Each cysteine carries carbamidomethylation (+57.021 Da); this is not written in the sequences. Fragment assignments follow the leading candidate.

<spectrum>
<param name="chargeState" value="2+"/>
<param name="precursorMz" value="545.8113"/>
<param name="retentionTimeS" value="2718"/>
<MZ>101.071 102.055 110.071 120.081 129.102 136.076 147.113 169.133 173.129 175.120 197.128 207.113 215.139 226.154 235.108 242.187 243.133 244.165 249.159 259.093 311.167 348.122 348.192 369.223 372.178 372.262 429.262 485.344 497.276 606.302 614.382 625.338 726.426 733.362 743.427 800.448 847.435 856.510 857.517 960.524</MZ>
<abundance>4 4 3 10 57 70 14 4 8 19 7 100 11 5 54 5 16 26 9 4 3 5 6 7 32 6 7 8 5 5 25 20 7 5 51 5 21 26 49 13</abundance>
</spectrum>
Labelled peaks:
102.06: imm(E)
129.10: y1-H2O
136.08: imm(Y)
147.11: y1
207.11: a2
215.14: internal-LE-CO
226.15: y2-H2O
235.11: b2
242.19: internal-IK
243.13: internal-LE
244.17: y2
259.09: internal-EE
348.19: b3
372.18: internal-LEE
372.26: y3
485.34: y4
614.38: y5
743.43: y6
856.51: y7
Interpretation: AYLEEIKPK
Probability: 0.99
Elemental formula: C51H83N11O15
Calculated monoisotopic mass: 1089.6070 Da
Precursor error: +0.9 ppm
Matched intensity: 71%
Cleavages seen: 7 of 8
From protein: CG6332 protein (Theg, Q9VD59)
Residues: 213-221
Protein's organism: Drosophila melanogaster

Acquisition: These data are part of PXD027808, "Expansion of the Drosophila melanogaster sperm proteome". The biological source of the sample is Drosophila melanogaster. Proteolytic enzyme: trypsin. Source instrument: Q Exactive.